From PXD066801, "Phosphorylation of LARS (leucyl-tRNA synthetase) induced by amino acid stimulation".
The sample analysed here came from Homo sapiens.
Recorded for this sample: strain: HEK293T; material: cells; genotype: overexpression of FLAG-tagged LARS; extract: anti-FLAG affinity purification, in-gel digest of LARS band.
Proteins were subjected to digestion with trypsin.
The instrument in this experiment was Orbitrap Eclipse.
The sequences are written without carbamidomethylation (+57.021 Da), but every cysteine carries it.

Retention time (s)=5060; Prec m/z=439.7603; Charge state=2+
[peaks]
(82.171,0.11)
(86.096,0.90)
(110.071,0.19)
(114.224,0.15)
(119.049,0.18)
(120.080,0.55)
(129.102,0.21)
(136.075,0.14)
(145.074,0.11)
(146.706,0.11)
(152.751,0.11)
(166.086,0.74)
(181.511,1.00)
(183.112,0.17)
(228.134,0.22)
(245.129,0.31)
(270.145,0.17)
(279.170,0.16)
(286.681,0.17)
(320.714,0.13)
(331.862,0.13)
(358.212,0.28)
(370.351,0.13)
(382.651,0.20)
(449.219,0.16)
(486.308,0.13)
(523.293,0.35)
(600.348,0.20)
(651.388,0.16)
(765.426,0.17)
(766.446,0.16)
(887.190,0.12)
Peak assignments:
m/z 86.10: immonium L/I
m/z 120.08: immonium F
m/z 166.09: y1
m/z 228.13: b2
m/z 245.13: PF internal
m/z 279.17: y2
m/z 358.21: PFL internal
m/z 486.31: KPFL internal
m/z 523.29: y4
m/z 600.35: b5
m/z 651.39: y5
m/z 765.43: y6
Interpretation: LNKPFLF - 98%
PTMs: none
Monoisotopic mass: 877.5062 Da
Bond coverage: 5 of 6
Observed mass: 877.506 Da
Specificity: one end was not made by the enzyme
Order taken from the database: P4-F5